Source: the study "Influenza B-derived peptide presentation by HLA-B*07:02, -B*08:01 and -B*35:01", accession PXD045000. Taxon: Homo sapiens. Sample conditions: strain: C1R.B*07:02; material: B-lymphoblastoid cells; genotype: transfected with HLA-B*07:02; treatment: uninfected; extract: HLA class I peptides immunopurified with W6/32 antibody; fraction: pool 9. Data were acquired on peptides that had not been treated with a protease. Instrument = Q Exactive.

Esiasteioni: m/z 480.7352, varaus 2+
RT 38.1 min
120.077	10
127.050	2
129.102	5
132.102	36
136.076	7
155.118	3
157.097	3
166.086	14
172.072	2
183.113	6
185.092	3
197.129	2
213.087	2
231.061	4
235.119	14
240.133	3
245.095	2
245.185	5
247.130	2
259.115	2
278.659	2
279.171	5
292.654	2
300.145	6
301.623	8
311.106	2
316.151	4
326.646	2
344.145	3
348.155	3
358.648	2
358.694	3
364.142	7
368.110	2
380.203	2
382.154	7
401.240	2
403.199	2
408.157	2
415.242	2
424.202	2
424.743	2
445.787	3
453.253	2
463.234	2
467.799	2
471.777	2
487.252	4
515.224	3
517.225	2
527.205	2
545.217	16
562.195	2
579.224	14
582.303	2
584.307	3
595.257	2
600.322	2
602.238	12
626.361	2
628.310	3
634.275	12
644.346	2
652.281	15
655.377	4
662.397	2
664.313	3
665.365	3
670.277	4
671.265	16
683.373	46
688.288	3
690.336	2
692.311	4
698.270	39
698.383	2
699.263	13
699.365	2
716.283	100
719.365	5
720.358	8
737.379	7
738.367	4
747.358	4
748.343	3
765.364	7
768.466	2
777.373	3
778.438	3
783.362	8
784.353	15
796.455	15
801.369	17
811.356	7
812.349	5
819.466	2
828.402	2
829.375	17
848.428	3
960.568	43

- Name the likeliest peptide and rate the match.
  HPM[Oxidation]YGNIL
Chance of being right: 99%
Other candidates: none

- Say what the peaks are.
  132.102 (y1); 136.076 (Y immonium); 172.072 (internal GN); 235.119 (b2); 245.095 (internal PM[Oxidation]); 245.185 (y2); 301.623 (b5^2); 311.106 (internal M[Oxidation]Y); 358.648 (b6^2); 364.142 (b3-H2O); 382.154 (b3); 408.157 (internal PM[Oxidation]Y); 517.225 (a4); 527.205 (b4-H2O); 545.217 (b4); 579.224 (internal PM[Oxidation]YGN); 602.238 (b5); 652.281 (b6-CH4SO); 688.288 (a6); 692.311 (internal PM[Oxidation]YGNI); 698.270 (b6-H2O); 716.283 (b6); 765.364 (b7-CH4SO); 811.356 (b7-H2O)

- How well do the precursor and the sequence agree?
  Against the calculated m/z of 480.7340, the error is +2.5 ppm.